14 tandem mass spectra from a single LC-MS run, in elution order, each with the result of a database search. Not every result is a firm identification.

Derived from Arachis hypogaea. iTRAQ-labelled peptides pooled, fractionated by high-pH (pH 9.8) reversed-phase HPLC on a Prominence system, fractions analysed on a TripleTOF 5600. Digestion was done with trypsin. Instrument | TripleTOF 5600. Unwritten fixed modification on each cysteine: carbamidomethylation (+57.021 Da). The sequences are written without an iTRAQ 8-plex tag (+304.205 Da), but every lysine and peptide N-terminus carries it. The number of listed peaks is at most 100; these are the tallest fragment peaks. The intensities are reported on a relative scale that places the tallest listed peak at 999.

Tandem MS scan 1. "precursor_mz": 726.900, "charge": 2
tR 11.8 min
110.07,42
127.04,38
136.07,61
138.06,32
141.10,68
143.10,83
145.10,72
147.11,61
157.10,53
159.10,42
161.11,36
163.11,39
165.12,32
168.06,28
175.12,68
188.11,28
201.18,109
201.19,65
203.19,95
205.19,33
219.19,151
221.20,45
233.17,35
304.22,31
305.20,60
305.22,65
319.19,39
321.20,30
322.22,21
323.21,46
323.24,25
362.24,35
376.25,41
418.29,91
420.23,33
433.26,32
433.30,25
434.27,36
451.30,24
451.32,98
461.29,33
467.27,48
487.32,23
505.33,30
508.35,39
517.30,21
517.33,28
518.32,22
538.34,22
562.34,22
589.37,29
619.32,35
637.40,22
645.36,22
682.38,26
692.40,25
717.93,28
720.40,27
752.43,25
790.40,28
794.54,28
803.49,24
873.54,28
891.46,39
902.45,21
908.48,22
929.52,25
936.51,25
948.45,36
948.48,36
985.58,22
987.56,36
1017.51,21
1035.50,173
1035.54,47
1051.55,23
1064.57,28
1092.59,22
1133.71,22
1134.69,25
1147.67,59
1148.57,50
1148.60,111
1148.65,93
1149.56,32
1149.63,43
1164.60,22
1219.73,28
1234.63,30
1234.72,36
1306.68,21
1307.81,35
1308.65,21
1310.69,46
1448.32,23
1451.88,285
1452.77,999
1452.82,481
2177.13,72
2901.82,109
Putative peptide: LSGTGSEGATIR
Assignment confidence: fairly confident, 90%
Chemical formula: C53[13C]7H105N18[15N]O22
Cleavages seen: 7 of 11
Neutral mass: 1451.785 Da
Order taken from the database: G5-E7, G8-A9, T10-I11
Ion assignments: 1035.50 y11, 418.29 b1, 175.12 y1, 891.46 y9, 948.48 y10, 505.33 b2, 790.40 y8, 1064.57 b9, 936.51 b7, 487.32 b2-H2O, 562.34 b3, 1017.51 y11-H2O, 517.30 y5

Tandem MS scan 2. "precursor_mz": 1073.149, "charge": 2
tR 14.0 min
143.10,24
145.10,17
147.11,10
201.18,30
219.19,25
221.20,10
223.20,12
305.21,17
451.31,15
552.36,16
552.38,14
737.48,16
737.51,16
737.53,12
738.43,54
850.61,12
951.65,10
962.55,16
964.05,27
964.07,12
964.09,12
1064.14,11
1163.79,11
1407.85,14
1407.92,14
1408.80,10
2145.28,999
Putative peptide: KLTIVEDGETK
Assignment confidence: fairly confident, 90%
Chemical formula: C74[13C]21H165N22[15N]3O29
Cleavages seen: 7 of 10
Neutral mass: 2144.283 Da
Order taken from the database: I4-V5, E6-D7, G8-E9
Ion assignments: 2145.28 precursor, 738.43 y4, 305.21 intact tag, 552.36 y2, 737.51 b1, 451.31 y1, 1407.85 b7, 850.61 b2, 1064.14 precursor-H2O 2+, 1163.79 b5, 1408.80 y10, 951.65 b3

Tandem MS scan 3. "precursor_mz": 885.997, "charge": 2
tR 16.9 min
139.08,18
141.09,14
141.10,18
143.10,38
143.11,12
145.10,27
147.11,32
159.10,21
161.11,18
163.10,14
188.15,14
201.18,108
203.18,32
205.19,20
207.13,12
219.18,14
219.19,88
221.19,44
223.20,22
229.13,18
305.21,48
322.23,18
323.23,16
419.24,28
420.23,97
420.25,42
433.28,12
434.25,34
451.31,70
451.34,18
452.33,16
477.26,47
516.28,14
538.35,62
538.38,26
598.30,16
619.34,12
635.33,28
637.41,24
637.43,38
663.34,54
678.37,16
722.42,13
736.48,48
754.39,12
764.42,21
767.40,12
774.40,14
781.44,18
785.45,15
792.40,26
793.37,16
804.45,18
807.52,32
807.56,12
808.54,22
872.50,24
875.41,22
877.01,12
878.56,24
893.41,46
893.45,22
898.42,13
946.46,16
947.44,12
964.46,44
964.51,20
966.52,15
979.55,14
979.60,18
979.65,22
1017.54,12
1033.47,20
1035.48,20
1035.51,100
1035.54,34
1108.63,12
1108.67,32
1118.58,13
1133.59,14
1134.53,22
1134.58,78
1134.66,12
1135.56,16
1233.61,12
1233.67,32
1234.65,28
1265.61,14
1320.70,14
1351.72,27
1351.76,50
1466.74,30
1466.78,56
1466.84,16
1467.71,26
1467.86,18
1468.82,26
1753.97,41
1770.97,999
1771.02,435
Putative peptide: DGWETAAVVSK
Assignment confidence: confident, 99%
Chemical formula: C65[13C]14H127N19[15N]2O24
Cleavages seen: 10 of 10
Neutral mass: 1769.979 Da
Order taken from the database: none
Ion assignments: 1770.97 precursor, 1035.51 b7, 420.23 b1, 1134.58 b8, 451.31 y1, 538.35 y2, 663.34 b3, 1351.76 y10, 305.21 intact tag, 736.48 y4, 477.26 b2, 964.46 b6, 637.43 y3, 1108.67 y8, 807.52 y5, 635.33 a3, 792.40 b4, 878.56 y6, 875.41 b5-H2O, 979.60 y7, 946.46 b6-H2O, 1320.70 b10

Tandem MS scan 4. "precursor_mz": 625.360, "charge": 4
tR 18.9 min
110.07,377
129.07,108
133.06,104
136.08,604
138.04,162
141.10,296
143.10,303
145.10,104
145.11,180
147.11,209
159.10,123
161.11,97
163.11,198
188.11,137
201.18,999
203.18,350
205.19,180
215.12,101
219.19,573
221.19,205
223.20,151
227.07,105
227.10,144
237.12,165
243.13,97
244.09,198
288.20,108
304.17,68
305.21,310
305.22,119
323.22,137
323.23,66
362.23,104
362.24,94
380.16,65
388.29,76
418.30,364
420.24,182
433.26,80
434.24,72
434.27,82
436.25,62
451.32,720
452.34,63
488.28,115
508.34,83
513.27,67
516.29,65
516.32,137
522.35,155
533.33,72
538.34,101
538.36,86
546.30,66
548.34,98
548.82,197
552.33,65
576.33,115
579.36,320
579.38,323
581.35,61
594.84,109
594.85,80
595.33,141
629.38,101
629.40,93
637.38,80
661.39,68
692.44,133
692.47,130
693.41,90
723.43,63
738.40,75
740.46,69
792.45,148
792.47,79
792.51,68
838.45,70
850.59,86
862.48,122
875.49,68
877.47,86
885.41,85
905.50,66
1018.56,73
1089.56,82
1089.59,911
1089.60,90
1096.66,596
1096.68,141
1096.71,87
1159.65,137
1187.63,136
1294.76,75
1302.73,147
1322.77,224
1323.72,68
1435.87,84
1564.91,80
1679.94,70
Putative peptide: LKMDPELENQIGAK
Assignment confidence: fairly confident, 90%
Chemical formula: C89[13C]21H188N27[15N]3O32S
Cleavages seen: 9 of 13
Neutral mass: 2497.411 Da
Order taken from the database: M3-D4, P5-E6, L7-E8, N9-Q10
Ion assignments: 451.32 y1, 1096.66 b4, 418.30 b1, 579.38 y3, 1322.77 b6, 522.35 y2, 1159.65 y8-NH3, 692.47 y4, 850.59 b2, 1564.91 b8, 1294.76 a6

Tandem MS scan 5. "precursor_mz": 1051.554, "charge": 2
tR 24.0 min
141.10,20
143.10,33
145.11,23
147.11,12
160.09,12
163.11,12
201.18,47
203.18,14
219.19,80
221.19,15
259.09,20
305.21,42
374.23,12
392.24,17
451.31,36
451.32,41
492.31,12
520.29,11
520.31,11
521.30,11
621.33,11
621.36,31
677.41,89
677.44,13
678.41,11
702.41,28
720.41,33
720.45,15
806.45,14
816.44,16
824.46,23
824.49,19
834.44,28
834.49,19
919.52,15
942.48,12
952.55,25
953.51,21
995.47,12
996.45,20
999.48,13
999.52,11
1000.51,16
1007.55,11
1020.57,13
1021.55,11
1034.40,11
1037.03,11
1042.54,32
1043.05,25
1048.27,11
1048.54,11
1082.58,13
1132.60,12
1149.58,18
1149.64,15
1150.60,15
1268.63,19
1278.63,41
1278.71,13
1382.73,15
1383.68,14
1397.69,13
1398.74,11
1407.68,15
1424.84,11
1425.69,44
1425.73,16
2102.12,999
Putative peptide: SGATVNWEEFPEK
Assignment confidence: confident, 99%
Chemical formula: C81[13C]14H144N22[15N]2O29
Cleavages seen: 10 of 12
Neutral mass: 2101.093 Da
Order taken from the database: G2-A3, P11-E12
Ion assignments: 677.41 y3, 1425.69 b10, 1278.63 b9, 451.32 y1, 720.41 b5, 1042.54 precursor-H2O 2+, 621.36 b4, 702.41 b5-H2O, 1043.05 precursor-NH3 2+, 953.51 y5, 1268.63 y7, 824.49 y4, 1149.58 b8, 392.24 b1, 816.44 b6-H2O, 1407.68 b10-H2O, 1082.58 y6, 492.31 a3, 520.31 b3

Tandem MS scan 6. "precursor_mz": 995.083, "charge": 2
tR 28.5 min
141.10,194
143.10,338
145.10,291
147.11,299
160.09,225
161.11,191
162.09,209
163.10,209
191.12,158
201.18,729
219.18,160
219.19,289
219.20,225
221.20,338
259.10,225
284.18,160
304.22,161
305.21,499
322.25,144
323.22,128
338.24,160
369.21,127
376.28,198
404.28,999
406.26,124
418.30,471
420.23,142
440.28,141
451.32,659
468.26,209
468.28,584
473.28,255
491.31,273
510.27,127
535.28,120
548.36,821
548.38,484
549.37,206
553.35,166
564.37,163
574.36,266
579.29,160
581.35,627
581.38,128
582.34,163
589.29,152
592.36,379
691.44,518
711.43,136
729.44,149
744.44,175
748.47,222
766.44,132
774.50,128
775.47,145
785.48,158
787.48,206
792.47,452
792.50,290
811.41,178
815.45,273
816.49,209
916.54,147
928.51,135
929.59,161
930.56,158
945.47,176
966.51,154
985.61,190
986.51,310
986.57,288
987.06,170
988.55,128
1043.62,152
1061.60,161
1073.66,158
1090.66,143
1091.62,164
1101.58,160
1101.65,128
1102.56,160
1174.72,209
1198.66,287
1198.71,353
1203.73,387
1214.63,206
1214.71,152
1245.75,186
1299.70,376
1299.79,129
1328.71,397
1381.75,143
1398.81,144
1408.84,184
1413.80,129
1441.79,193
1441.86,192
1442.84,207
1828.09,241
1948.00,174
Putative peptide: YIYATANINLPK
Assignment confidence: confident, 99%
Chemical formula: C79[13C]14H149N21[15N]2O24
Cleavages seen: 9 of 11
Neutral mass: 1988.151 Da
Order taken from the database: A6-N7, I8-N9
Ion assignments: 451.32 y1, 581.35 b2, 468.28 b1, 305.21 intact tag, 1328.71 b9, 986.57 precursor-NH3 2+, 815.45 b4, 1174.72 y8, 1441.79 b10, 985.61 y6-NH3, 1245.75 y9, 1101.58 b7, 1073.66 y7, 440.28 a1, 1413.80 a10

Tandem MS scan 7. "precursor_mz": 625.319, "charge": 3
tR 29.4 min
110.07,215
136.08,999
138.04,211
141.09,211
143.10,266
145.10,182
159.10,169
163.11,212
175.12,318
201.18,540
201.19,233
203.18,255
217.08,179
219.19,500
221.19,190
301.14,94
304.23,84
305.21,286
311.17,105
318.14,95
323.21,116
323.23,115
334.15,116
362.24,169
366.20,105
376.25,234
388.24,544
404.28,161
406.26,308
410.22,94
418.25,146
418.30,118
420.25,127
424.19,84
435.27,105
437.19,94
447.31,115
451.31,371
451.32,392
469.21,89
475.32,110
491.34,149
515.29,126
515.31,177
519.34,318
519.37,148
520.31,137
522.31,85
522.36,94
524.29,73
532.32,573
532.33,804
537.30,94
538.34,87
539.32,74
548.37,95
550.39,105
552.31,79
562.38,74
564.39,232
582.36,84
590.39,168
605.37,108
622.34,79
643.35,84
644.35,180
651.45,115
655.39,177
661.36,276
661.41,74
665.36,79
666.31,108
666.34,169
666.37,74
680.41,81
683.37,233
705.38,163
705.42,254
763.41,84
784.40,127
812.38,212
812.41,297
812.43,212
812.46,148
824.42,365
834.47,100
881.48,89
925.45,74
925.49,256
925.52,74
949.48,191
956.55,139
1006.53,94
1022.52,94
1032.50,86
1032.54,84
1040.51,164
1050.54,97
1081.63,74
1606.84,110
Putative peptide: TLADEDTYEPFLR
Assignment confidence: confident, 99%
Chemical formula: C77[13C]7H128N19[15N]O28
Cleavages seen: 11 of 12
Neutral mass: 1872.935 Da
Order taken from the database: F11-L12
Ion assignments: 136.08 imm(Y), 532.33 y4, 824.42 y6, 519.34 b2, 175.12 y1, 406.26 b1, 305.21 intact tag, 661.36 y5, 925.49 y7, 705.42 b4, 949.48 b6, 644.35 y5-NH3, 590.39 b3, 1040.51 y8, 418.25 y3-NH3, 515.29 y4-NH3, 435.27 y3, 1050.54 b7, 1022.52 y8-H2O, 1032.50 b7-H2O, 643.35 y5-H2O, 562.38 a3

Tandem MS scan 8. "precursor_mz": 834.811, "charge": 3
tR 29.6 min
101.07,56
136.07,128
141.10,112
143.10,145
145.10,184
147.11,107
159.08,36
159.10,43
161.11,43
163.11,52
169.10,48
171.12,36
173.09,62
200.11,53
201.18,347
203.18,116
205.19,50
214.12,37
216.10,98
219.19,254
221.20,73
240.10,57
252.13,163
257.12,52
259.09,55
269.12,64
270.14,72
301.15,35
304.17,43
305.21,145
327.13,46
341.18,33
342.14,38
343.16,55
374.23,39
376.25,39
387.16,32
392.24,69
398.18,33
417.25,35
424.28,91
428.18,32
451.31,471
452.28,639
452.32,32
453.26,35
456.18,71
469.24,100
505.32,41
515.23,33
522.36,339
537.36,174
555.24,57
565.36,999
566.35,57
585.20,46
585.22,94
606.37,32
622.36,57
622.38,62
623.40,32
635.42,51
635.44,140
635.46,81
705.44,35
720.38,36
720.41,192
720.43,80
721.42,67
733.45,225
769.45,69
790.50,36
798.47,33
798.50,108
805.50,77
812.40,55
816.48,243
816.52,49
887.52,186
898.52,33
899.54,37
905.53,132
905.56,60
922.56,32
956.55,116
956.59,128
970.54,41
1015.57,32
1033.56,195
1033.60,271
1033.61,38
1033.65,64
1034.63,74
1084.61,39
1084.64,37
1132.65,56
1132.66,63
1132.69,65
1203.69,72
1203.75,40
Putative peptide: FLPATAQVASQQGTYLAK
Assignment confidence: confident, 99%
Chemical formula: C100[13C]14H184N28[15N]2O32
Cleavages seen: 14 of 17
Neutral mass: 2501.411 Da
Order taken from the database: P3-A4, T5-A6, S10-Q11
Ion assignments: 565.36 b2, 452.28 b1, 451.31 y1, 522.36 y2, 1033.60 b7, 816.48 b5-H2O, 733.45 b4, 887.52 b6-H2O, 537.36 a2, 252.13 internal-PAT-H2O, 305.21 intact tag, 635.44 y3, 905.53 b6, 136.07 imm(Y), 956.59 y6, 798.50 y4, 216.10 internal-SQ, 424.28 a1, 270.14 internal-PAT, 1203.69 b9, 1132.66 b8, 173.09 internal-AT, 101.07 imm(Q), 257.12 internal-QQ, 169.10 internal-PA, 1084.64 y7, 899.54 y5, 159.08 internal-AS, 341.18 internal-PATA, 1015.57 b7-H2O

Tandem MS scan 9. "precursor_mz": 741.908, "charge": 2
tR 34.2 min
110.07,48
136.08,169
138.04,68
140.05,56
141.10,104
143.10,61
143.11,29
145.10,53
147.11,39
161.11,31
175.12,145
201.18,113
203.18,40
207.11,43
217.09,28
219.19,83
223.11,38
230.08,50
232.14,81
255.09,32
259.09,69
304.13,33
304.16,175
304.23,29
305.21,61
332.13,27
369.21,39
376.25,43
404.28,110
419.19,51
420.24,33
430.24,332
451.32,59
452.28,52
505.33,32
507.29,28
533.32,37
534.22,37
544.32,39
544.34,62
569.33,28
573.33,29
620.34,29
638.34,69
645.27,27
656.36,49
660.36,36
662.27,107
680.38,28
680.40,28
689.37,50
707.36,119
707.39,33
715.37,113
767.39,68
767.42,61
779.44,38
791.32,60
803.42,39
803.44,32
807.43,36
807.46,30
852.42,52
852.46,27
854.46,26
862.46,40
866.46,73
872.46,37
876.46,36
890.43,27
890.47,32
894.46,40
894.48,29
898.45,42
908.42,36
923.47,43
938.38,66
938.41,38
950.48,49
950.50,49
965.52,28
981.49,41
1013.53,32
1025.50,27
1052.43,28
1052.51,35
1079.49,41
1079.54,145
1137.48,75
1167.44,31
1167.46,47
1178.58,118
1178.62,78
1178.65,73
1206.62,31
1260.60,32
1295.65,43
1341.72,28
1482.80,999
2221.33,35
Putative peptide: VEFVTEIEGR
Assignment confidence: fairly confident, 90%
Chemical formula: C59[13C]7H107N16[15N]O21
Cleavages seen: 5 of 9
Neutral mass: 1481.801 Da
Order taken from the database: V4-E8
Ion assignments: 1482.80 precursor, 1079.54 y9, 175.12 y1, 404.28 b1, 232.14 y2, 305.21 intact tag, 950.50 y8, 803.42 y7, 533.32 b2, 505.33 a2, 680.40 b3

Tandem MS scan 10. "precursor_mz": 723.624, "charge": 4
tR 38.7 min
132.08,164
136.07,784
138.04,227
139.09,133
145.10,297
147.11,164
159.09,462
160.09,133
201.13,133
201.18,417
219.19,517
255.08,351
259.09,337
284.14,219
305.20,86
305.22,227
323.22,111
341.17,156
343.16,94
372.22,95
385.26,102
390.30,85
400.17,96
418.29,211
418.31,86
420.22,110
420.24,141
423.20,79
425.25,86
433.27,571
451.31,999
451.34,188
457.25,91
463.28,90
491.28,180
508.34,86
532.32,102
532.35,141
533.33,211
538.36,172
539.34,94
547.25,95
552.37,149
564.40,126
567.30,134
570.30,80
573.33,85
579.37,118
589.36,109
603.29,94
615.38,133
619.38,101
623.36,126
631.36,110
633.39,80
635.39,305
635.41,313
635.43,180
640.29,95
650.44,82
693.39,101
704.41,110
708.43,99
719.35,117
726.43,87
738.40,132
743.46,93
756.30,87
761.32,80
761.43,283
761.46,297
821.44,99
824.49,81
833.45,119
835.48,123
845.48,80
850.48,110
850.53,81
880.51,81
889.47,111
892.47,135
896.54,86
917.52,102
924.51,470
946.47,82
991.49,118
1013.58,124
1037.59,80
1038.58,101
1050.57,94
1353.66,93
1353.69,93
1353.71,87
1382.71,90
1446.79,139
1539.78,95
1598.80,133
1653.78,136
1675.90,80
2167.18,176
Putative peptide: no peptide assigned
Neutral mass: 2890.467 Da

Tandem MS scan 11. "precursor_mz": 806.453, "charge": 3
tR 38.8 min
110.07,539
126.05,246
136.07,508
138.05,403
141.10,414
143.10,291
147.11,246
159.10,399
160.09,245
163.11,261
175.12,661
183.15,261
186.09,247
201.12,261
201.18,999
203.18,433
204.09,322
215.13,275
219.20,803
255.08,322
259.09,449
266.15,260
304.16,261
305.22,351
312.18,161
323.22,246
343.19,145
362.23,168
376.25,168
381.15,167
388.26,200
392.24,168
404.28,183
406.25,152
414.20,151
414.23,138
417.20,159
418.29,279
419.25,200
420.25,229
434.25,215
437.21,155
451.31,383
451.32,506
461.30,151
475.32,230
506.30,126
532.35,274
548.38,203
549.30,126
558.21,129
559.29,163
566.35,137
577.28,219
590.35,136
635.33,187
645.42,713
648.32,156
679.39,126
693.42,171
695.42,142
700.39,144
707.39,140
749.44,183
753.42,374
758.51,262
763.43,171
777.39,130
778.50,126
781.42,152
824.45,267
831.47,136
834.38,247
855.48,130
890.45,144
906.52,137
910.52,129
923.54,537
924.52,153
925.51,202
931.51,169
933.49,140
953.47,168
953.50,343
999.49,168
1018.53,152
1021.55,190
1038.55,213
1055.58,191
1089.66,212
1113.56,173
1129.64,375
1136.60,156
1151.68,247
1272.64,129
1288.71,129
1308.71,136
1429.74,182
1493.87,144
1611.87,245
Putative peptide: no peptide assigned
Neutral mass: 2416.337 Da

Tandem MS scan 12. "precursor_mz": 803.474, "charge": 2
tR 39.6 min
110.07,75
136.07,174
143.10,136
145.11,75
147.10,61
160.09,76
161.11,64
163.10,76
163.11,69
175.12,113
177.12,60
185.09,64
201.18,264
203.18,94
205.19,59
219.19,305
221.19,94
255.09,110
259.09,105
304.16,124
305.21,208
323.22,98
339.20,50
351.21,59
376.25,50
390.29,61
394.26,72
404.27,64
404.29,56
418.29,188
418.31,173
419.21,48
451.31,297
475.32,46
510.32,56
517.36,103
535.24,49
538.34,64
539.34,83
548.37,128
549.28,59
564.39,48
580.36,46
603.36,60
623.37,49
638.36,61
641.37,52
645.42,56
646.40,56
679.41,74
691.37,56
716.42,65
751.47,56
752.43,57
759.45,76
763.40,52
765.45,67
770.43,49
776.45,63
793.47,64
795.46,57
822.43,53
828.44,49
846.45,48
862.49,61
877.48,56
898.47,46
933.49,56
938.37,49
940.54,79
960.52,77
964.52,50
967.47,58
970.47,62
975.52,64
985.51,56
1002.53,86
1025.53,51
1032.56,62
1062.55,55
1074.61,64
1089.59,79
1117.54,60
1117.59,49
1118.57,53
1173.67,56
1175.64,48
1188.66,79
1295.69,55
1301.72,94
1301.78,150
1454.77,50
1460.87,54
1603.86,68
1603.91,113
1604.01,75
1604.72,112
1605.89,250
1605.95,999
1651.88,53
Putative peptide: IVEFFQSK
Assignment confidence: fairly confident, 90%
Chemical formula: C62[13C]14H120N16[15N]2O19
Cleavages seen: 7 of 7
Neutral mass: 1604.933 Da
Order taken from the database: none
Ion assignments: 451.31 y1, 305.21 intact tag, 418.29 b1, 517.36 b2, 1188.66 y7, 1089.59 y6, 940.54 b5, 960.52 y5, 793.47 b4, 538.34 y2, 390.29 a1, 795.46 y4-H2O, 646.40 b3

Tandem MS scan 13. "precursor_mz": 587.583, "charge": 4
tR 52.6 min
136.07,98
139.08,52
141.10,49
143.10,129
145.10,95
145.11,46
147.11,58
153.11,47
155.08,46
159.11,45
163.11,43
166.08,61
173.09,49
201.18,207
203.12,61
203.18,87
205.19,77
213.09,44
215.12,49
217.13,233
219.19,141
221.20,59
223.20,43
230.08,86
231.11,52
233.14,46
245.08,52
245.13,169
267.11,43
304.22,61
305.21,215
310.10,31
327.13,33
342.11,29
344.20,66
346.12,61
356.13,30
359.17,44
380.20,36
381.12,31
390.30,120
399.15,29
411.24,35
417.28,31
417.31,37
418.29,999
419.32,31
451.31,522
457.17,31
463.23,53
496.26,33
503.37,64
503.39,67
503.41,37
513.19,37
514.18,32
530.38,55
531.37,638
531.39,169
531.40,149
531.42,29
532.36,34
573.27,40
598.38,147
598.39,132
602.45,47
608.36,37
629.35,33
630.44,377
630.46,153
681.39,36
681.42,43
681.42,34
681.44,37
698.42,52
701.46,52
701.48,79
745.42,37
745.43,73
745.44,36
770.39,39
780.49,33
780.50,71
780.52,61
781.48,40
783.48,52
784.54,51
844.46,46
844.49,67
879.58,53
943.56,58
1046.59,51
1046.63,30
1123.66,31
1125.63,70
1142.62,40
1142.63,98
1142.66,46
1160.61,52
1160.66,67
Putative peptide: LLVATEDNPFVVM(ox)FK
Assignment confidence: confident, 99%
Chemical formula: C95[13C]14H175N23[15N]2O29S
Cleavages seen: 11 of 14
Neutral mass: 2346.303 Da
Order taken from the database: T5-D7, P9-F10
Ion assignments: 418.29 b1, 531.37 b2, 451.31 y1, 630.44 b3, 305.21 intact tag, 598.39 y2, 390.30 a1, 1142.63 b8-H2O, 701.48 b4, 503.39 a2, 844.49 y4, 1160.66 b8, 344.20 internal-PFV, 346.12 internal-TED, 943.56 y5, 784.54 b5-H2O, 1046.59 b7, 602.45 a3, 359.17 internal-NPF, 681.42 y3-CH4SO, 745.42 y3, 327.13 internal-DNP, 780.49 y4-CH4SO

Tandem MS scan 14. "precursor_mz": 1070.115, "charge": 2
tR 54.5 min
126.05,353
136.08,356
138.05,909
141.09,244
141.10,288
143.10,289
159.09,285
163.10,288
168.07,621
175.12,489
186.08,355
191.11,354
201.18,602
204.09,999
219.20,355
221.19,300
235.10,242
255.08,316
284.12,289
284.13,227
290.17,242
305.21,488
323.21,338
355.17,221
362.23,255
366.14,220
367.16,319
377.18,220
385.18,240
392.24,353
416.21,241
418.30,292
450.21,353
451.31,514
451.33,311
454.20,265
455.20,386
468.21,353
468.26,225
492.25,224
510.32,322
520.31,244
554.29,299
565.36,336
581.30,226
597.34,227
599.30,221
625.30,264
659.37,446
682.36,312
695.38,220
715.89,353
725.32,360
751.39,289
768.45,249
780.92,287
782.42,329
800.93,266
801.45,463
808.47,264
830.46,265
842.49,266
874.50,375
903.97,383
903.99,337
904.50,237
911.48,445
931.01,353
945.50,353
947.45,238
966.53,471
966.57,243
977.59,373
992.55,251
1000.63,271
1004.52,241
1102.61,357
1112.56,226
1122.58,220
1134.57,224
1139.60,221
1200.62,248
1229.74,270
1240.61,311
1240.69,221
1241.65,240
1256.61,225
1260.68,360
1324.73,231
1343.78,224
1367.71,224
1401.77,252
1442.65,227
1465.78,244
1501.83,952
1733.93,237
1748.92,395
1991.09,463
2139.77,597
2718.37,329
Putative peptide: SQYLDDIAILTGGTVIR
Assignment confidence: fairly confident, 90%
Chemical formula: C88[13C]7H159N24[15N]O30
Cleavages seen: 6 of 16
Neutral mass: 2138.215 Da
Order taken from the database: Y3-L4, D6-I7, A8-I16
Ion assignments: 175.12 y1, 801.45 y15-H2O 2+, 911.48 b5, 874.50 y16 2+, 136.08 imm(Y), 392.24 b1, 1000.63 y10, 520.31 b2, 1343.78 y13, 1139.60 b7, 1122.58 b7-NH3